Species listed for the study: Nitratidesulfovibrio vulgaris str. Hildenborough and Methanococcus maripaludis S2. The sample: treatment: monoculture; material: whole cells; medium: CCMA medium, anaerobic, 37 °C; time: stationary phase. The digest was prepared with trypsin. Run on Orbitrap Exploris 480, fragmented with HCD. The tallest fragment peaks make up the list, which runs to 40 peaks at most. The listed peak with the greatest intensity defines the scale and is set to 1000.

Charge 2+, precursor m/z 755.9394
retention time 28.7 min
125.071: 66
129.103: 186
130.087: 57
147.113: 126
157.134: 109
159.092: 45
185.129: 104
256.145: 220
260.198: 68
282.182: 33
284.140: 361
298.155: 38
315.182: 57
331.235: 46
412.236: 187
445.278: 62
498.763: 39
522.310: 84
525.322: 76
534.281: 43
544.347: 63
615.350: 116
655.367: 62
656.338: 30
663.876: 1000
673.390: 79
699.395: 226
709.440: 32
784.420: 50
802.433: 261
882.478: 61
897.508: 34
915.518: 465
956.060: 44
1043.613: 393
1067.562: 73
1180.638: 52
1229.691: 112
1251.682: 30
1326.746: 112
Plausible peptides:
#1 IAPWKIEEVNALK, near certain, 99%
Monoisotopic mass: 1509.8555 Da; Precursor mass error: +5.8 ppm; Share of listed intensity explained: 91%; Source protein: Large ribosomal subunit protein uL10 (rpl10, Q6M0L1)
Peak assignments: 129.103 = y1-18, 130.087 = y1-17, 147.113 = y1, 157.134 = a2, 159.092 = immonium W, 185.129 = b2, 256.145 = internal PW-28, 260.198 = y2, 282.182 = b3, 284.140 = internal PW, 315.182 = internal WK, 331.235 = y3, 412.236 = internal PWK, 445.278 = y4, 522.310 = y9(2+), 525.322 = internal PWKI, 544.347 = y5, 615.350 = y10(2+), 663.876 = y11(2+), 673.390 = y6, 699.395 = y12(2+), 709.440 = b6, 784.420 = y7-18, 802.433 = y7, 897.508 = y8-18, 915.518 = y8, 1043.613 = y9, 1180.638 = b10, 1229.691 = y10, 1251.682 = b11, 1326.746 = y11